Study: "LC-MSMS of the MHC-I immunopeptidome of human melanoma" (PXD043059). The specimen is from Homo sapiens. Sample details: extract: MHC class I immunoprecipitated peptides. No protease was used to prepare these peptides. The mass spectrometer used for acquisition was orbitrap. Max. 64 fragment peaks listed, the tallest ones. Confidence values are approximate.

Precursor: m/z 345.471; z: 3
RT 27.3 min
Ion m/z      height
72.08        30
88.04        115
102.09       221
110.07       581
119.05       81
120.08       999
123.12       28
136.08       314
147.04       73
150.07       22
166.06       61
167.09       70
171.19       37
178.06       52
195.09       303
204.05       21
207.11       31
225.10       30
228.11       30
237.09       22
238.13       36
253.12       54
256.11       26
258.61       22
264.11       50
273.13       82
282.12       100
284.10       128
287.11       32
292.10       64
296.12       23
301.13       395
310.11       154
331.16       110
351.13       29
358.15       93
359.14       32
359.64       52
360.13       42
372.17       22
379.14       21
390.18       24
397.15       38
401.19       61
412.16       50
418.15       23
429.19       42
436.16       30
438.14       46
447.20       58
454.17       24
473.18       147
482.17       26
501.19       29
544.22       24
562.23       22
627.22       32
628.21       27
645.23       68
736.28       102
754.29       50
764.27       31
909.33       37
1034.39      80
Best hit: YHGDDGHSF
Assignment confidence: 99%
Other contenders: none
Formula: C45H55N13O16
Monoisotopic mass: 1033.3890 Da
Bond coverage: 6 of 8
Fragment ions: y2 = 253.12, y3 = 390.18, y4 = 447.20, y5 = 562.23, b2 = 301.13, b3 = 358.15, b4 = 473.18, b4 2+ = 237.09, b6 = 645.23, y3-H2O = 372.17, y4-H2O = 429.19, y5-H2O = 544.22, b6-H2O = 627.22, b7-H2O = 764.27, a2 = 273.13, prec = 1034.39, int(HG-CO) = 167.09, int(HG) = 195.09, int(HS) = 225.10, int(GHS-H2O) = 264.11, int(GHS) = 282.12, int(HGD) = 310.11, int(DGHS) = 397.15, Imm-D = 88.04, Imm-H = 110.07, Imm-F = 120.08, Imm-Y = 136.08